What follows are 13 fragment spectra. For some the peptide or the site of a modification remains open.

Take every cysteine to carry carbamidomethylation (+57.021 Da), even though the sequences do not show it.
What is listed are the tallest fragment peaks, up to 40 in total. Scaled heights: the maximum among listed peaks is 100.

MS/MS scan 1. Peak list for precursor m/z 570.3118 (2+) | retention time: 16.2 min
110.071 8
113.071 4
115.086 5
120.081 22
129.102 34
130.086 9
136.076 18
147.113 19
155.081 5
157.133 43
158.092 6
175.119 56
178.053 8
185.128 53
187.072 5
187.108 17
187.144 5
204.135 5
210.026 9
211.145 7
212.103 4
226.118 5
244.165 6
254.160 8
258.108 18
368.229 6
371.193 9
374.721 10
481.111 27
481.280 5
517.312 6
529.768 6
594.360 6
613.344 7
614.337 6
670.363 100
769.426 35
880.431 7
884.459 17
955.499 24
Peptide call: LAADVGKAGAE[Dehydrated]R (prob. 80%)
Annotated peaks:
mz,ion
157.133,a2
158.092,y1-NH3
175.119,y1
185.128,b2
187.072,AD internal
258.108,AAD internal
371.193,b4
613.344,y6
670.363,y7
769.426,y8
884.459,y9
955.499,y10

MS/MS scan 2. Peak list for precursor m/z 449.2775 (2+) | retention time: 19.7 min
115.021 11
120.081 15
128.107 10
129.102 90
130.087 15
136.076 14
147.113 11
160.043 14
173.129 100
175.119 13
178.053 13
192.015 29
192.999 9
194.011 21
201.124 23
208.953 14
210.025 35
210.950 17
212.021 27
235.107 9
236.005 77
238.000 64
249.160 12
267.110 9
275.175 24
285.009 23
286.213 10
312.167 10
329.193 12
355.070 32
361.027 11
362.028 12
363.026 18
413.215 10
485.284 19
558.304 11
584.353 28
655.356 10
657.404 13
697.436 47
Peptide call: TVIVK[Formyl]GPR (prob. 90%)
Annotated peaks:
mz,ion
173.129,a2
175.119,y1
201.124,b2
286.213,a3
312.167,y3-NH3
329.193,y3
485.284,y4
584.353,y5
697.436,y6

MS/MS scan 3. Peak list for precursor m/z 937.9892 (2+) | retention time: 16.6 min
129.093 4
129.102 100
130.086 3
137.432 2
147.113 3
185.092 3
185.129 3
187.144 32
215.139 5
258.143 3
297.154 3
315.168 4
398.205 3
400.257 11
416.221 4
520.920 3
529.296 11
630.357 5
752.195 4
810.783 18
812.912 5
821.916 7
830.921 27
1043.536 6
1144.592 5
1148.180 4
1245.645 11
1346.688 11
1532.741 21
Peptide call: TLKGETTTKAVDAETAE[Dehydrated]K (prob. 35%) or TLKGETTTKAVD[Dehydrated]AETAEK (prob. 25%) or TLKGETTTKAVDAE[Dehydrated]TAEK (prob. 20%)
Annotated peaks (first sequence):
mz,ion
129.102,y1-H2O
130.086,y1-NH3
147.113,y1
187.144,a2
215.139,b2
258.143,y2
297.154,KGE-H2O internal
315.168,KGE internal
400.257,b4
529.296,b5
630.357,b6
821.916,y16-H2O++
830.921,y16++
1043.536,y10
1144.592,y11
1245.645,b12
1346.688,y13
1532.741,y15

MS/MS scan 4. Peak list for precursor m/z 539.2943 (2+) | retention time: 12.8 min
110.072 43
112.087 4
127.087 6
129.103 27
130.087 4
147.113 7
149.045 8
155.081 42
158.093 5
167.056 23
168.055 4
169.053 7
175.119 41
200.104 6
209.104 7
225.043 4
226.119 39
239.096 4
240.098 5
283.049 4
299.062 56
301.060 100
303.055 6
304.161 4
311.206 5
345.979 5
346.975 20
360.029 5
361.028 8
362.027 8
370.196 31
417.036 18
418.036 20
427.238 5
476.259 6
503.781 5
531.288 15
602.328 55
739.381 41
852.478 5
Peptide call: [Delta:H(2)C(2)]-AGALHAQVER (prob. 80%)
Annotated peaks:
mz,ion
110.072,immonium H
112.087,immonium R-NH3
127.087,a2
155.081,b2
158.093,y1-NH3
175.119,y1
200.104,AQ internal
209.104,HA internal
226.119,b3
304.161,y2
370.196,y6++
476.259,b5
531.288,y4
602.328,y5
739.381,y6
852.478,y7

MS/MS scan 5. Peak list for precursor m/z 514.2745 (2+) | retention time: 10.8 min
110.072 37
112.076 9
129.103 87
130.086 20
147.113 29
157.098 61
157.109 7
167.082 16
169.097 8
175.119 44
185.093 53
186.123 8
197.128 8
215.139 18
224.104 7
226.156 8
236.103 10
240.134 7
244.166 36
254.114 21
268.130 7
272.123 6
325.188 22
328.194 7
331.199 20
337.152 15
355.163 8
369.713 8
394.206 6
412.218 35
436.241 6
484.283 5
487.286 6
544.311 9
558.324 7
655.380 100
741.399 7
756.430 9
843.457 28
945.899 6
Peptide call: SPSTPAK[Formyl]SPK (prob. 90%)
Annotated peaks:
mz,ion
129.103,y1-H2O
130.086,y1-NH3
147.113,y1
157.098,a2
167.082,b2-H2O
169.097,PA internal
185.093,b2
226.156,y2-H2O
244.166,y2
254.114,b3-H2O
272.123,b3
325.188,PAK[Formyl] internal
328.194,y6++
331.199,y3
355.163,b4-H2O
369.713,y7-H2O++
412.218,PAK[Formyl]S internal
487.286,y4
558.324,y5
655.380,y6
756.430,y7
843.457,y8

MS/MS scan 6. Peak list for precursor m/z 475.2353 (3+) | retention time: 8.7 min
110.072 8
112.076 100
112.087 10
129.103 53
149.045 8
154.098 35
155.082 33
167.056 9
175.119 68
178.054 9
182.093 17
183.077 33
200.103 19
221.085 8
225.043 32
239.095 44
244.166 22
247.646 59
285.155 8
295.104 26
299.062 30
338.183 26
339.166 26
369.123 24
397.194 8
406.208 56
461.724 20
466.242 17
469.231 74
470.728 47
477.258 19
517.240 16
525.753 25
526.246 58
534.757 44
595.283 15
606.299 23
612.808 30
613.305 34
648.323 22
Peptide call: QAK[Formyl]QESTEYRR (prob. 90%)
Annotated peaks:
mz,ion
112.087,immonium R-NH3
175.119,y1
182.093,b2-H2O
183.077,b2-NH3
200.103,b2
247.646,y3++
285.155,K[Formyl]Q internal
338.183,b3-H2O
339.166,b3-NH3
406.208,y6++
461.724,y7-H2O++
466.242,b4-H2O
469.231,parent-H2O+++
470.728,y7++
477.258,y3-NH3
525.753,y8-H2O++
526.246,y8-NH3++
534.757,y8++
595.283,b5-H2O
606.299,y4-NH3
612.808,y9++
613.305,y9++ isotope
648.323,y10++

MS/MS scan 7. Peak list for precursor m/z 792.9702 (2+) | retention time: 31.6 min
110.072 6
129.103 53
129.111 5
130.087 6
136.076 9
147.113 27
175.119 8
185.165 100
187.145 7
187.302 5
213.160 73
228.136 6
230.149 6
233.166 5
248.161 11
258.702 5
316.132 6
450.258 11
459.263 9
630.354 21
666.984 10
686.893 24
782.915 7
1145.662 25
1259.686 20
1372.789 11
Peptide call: LVINGKTLKGE[Dehydrated]TTTK (prob. 30%) or LVINGKT[Dehydrated]LKGETTTK (prob. 5%)
Annotated peaks (first sequence):
mz,ion
129.103,y1-H2O
130.087,y1-NH3
147.113,y1
185.165,a2
213.160,b2
228.136,IN internal
230.149,y2-H2O
248.161,y2
450.258,y4
630.354,y12++
686.893,y13++
1145.662,y11
1259.686,y12
1372.789,y13

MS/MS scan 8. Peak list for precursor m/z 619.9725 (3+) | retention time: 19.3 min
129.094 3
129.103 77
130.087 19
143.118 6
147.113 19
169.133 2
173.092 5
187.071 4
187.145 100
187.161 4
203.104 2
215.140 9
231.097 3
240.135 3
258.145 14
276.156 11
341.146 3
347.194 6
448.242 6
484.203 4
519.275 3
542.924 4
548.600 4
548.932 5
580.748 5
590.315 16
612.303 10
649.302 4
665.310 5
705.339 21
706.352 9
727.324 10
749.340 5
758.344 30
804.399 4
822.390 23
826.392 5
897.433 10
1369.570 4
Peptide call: TLKGETTTEAVDAATAEK, carrying a sodium ion in place of a proton (+21.982 Da) at an undetermined site (prob. 90%)
Annotated peaks:
mz,ion
129.103,y1-H2O
130.087,y1-NH3
147.113,y1
173.092,AT internal
187.071,GE internal
187.145,a2
203.104,TT internal
215.140,b2
231.097,ET internal
258.145,y2-H2O
276.156,y2
347.194,y3
448.242,y4
519.275,y5
548.600,y16+++
548.932,y16+++ isotope
590.315,y6
665.310,y13++
727.324,y7
749.340,y15-H2O++
758.344,y15++
822.390,y16++
826.392,y8
897.433,y9

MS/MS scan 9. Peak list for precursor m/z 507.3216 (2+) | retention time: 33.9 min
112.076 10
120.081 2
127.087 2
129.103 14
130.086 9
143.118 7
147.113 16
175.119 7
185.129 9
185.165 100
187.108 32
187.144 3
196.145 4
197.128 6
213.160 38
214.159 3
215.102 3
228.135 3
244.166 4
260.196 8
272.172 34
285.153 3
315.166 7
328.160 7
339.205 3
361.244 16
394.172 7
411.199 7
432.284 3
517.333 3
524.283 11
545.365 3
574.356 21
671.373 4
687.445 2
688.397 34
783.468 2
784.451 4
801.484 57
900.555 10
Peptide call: LVINGK[Formyl]TLK (prob. 90%)
Annotated peaks:
mz,ion
129.103,y1-H2O
130.086,y1-NH3
147.113,y1
185.165,a2
213.160,b2
228.135,IN internal
260.196,y2
285.153,ING internal
315.166,GK[Formyl]T internal
328.160,NGK[Formyl] internal
361.244,y3
517.333,y4
574.356,y5
671.373,y6-NH3
688.397,y6
783.468,y7-H2O
784.451,y7-NH3
801.484,y7
900.555,y8

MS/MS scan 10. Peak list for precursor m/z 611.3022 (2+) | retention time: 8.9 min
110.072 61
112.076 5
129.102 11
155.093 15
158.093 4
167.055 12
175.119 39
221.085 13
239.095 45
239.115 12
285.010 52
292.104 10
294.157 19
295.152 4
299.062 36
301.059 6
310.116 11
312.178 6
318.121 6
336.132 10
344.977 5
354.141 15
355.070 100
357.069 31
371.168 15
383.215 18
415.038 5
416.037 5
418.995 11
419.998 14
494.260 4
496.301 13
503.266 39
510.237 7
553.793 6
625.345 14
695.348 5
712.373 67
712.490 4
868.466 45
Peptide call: DTHK[Formyl]SEIAHR (prob. 90%)
Annotated peaks:
mz,ion
110.072,immonium H
158.093,y1-NH3
175.119,y1
239.115,TH internal
294.157,HK[Formyl] internal
295.152,y2-NH3
312.178,y2
336.132,b3-H2O
354.141,b3
383.215,y3
494.260,y8-H2O++
496.301,y4
503.266,y8++
510.237,b4
553.793,y9++
625.345,y5
695.348,y6-NH3
712.373,y6
868.466,y7

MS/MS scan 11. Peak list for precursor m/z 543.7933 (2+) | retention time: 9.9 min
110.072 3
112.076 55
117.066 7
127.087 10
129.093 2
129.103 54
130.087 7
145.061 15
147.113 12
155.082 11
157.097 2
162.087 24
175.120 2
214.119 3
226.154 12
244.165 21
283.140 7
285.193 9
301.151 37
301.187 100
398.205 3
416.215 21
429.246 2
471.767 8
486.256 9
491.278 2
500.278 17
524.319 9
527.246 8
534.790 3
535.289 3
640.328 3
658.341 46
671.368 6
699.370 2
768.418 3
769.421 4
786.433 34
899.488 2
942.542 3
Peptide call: SGK[Formyl]KLEDGPK (prob. 90%)
Annotated peaks:
mz,ion
117.066,a2
127.087,GP-CO internal
129.103,y1-H2O
130.087,y1-NH3
145.061,b2
147.113,y1
155.082,GP internal
214.119,GK[Formyl] internal
226.154,y2-H2O
244.165,y2
283.140,b3-H2O
285.193,K[Formyl]K internal
301.151,b3
301.187,y3
398.205,y4-H2O
416.215,y4
429.246,b4
471.767,y8++
486.256,KLED internal
500.278,y9++
524.319,b5-H2O
527.246,y5-H2O
534.790,parent-H2O++
535.289,parent-H2O++ isotope
640.328,y6-H2O
658.341,y6
671.368,b6
786.433,y7

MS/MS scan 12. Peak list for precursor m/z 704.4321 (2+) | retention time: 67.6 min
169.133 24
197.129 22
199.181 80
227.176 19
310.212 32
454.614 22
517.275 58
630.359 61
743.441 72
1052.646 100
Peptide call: LLEPVLLLGK[Formyl]ER (prob. 40%)
Annotated peaks:
mz,ion
169.133,PV-CO internal
197.129,PV internal
199.181,a2
227.176,b2
310.212,PVL internal
517.275,y4
630.359,y5
743.441,y6
1052.646,y9

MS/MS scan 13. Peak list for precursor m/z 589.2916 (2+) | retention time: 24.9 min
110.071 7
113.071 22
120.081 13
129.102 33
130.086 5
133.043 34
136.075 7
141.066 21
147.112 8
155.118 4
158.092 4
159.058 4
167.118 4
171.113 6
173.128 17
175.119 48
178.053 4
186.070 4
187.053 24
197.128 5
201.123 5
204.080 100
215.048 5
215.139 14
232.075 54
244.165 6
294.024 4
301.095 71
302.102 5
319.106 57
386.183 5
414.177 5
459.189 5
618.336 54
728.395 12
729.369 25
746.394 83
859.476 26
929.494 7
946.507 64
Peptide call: CASIQKFGE[Dehydrated]R (prob. 80%) or CASLQKFGE[Dehydrated]R (prob. 10%)
Annotated peaks (first sequence):
mz,ion
120.081,immonium F
133.043,a1
158.092,y1-NH3
173.128,SI-CO internal
175.119,y1
201.123,SI internal
204.080,a2
232.075,b2
301.095,b3-H2O
319.106,b3
414.177,b4-H2O
618.336,y5
729.369,y6-NH3
746.394,y6
859.476,y7
946.507,y8

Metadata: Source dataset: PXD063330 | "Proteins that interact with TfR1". The analysed material came from Homo sapiens. The study investigates noncanonical nuclear functions of transferrin receptor 1 (TfR1), including its interaction with p53 and regulation of nucleotide excision repair genes. To find TfR1 interaction partners, cells stably expressing Flag-tagged TfR1 were subjected to anti-Flag immunoprecipitation, and co-precipitated proteins were identified by LC-MS/MS. The peptides result from digestion with trypsin. Instrument: Q Exactive; fragmentation: HCD.